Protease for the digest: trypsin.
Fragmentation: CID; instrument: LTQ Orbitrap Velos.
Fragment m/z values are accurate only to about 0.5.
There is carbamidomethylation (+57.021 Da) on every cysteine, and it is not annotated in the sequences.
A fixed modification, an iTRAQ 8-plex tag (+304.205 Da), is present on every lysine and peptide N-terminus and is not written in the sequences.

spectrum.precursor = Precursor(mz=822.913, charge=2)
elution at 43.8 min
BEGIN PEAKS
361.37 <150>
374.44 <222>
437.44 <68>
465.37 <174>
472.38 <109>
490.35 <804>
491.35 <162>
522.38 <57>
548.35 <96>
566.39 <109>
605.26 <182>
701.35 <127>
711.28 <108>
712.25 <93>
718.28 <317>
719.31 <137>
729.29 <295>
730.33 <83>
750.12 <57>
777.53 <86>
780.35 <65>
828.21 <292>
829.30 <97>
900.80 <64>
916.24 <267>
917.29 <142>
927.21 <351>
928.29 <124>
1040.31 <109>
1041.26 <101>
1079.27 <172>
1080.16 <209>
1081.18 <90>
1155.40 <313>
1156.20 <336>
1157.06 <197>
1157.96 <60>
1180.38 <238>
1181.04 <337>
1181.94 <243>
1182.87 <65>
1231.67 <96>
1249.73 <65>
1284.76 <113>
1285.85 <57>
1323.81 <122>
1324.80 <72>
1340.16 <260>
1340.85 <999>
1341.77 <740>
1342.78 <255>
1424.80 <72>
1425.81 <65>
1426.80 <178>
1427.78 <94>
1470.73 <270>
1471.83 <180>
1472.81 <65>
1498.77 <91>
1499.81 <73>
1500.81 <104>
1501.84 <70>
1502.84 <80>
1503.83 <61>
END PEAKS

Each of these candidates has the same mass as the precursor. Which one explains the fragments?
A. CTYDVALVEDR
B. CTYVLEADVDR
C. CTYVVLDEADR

C, namely CTYVVLDEADR.

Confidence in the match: almost certain
Peak labels: 490.35 y4, 605.26 y5, 718.28 y6, 916.24 y8, 1079.27 y9, 1180.38 y10, 465.37 b1, 566.39 b2, 729.29 b3, 828.21 b4, 927.21 b5, 1155.40 b7, 1284.76 b8, 1470.73 b10, 548.35 b2-18, 711.28 b3-18, 701.35 a3, 491.35 y4+i, 719.31 y6+i, 730.33 b3+i, 829.30 b4+i, 917.29 y8+i, 928.29 b5+i, 1285.85 b8+i, 1471.83 b10+i